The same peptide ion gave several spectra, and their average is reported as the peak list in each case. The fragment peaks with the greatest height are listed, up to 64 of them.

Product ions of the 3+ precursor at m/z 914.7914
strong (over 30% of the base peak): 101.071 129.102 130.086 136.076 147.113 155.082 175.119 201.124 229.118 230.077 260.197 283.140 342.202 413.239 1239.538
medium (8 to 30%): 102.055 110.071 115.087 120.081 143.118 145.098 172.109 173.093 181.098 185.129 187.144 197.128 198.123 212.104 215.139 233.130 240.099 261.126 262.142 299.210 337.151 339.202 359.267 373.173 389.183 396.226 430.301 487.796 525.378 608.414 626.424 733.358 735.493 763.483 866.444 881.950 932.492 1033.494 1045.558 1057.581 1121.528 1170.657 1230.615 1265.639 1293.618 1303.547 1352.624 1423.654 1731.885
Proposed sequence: ATQPQLGISDPYQLTEEQYQAVLK + a sodium ion in place of a proton (+21.982 Da) (site open)
Confidence in the match: 90%
Ion assignments:
* 147.113 = y1 +K
* 260.197 = y2 +L
* 359.267 = y3 +V
* 430.301 = y4 +A
* 1230.615 = y10
* 1731.885 = y14
* 866.444 = y14++
* 173.093 = b2 +AT
* 129.102 = y1-H2O
* 130.086 = y1-NH3
* 155.082 = b2-H2O
* 283.140 = b3-H2O
* 145.098 = a2
* 339.202 = int PQL
* 373.173 = int GISD
* 389.183 = int PYQ
* 396.226 = int PQLG
* 101.071 = imm. Q
* 102.055 = imm. E
* 136.076 = imm. Y

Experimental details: Sample origin: Escherichia coli. Fragmentation was carried out by HCD.